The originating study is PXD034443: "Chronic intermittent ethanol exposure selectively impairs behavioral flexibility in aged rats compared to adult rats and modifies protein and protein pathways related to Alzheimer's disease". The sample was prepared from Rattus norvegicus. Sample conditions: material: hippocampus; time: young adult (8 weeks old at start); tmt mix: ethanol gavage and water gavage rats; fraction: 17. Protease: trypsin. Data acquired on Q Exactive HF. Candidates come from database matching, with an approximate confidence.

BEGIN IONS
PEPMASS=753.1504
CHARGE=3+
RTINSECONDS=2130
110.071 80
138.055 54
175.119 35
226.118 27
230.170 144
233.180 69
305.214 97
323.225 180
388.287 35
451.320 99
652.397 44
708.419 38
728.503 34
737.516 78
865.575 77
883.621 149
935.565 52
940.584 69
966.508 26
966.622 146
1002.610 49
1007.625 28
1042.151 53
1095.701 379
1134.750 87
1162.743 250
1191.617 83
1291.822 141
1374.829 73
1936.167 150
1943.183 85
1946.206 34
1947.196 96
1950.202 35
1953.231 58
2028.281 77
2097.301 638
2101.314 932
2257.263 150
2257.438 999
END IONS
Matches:
* [+304.2071]-K[+304.2071]QTPVPDK[+304.2071]K[+304.2071] | 0.99
Elemental formula: C78[13C]28H181N17[15N]8O26; Theoretical neutral mass: 2256.4312 Da; Precursor error: -0.8 ppm; Intensity explained: 43%; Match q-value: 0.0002; Observed mass: 2256.429 Da
Peak annotations: tag ion 305.21, y1 451.32, b1 737.52, b2 865.58, y2 883.62, b3 966.62, y4 1095.70, a5 1134.75, b5 1162.74, y6 1291.82, b7 1374.83, precursor 2257.44